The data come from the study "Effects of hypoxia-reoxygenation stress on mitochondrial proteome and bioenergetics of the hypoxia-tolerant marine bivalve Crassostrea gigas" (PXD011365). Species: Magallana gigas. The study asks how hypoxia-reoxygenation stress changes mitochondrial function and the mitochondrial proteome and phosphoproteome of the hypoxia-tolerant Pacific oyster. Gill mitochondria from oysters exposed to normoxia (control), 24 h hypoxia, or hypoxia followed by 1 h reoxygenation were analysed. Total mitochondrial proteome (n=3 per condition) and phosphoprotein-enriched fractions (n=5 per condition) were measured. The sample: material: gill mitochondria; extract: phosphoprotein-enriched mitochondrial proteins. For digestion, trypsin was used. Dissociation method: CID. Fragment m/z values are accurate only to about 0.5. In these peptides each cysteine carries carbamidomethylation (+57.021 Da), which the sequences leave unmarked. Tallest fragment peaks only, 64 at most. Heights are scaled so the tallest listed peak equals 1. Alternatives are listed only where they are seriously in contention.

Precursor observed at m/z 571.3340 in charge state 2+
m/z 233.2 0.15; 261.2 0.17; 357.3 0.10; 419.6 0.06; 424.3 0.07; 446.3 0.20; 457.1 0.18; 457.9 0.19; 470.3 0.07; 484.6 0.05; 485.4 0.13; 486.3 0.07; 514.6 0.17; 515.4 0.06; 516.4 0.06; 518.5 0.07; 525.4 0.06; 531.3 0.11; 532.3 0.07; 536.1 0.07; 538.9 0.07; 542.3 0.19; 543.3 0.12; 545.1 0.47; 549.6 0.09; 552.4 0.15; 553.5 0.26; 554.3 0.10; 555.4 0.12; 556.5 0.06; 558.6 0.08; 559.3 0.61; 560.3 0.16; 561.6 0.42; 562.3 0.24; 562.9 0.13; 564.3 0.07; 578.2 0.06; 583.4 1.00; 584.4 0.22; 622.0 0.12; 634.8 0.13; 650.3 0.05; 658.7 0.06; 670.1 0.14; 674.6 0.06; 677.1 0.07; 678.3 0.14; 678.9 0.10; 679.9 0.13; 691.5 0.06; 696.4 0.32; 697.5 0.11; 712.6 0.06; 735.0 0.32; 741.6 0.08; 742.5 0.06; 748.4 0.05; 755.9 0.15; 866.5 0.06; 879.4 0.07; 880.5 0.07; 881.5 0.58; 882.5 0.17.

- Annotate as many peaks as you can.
  486.3 y4
583.4 y5 +P
696.4 y6 +I
881.5 y8 +GQ
261.2 b2 +IF
446.3 b4 +GQ
559.3 b5 +I
866.5 b8 +PPI
542.3 b5-NH3
233.2 a2
531.3 a5
562.3 precursor-H2O++
560.3 b5 isotope
584.4 y5 isotope
697.5 y6 isotope
882.5 y8 isotope

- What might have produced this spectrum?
  IFGQIPPIEK, probability 99%

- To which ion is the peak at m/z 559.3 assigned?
  m/z: 559.3 | Ion: b5 | Description: the first 5 residues (IFGQI), charge 1+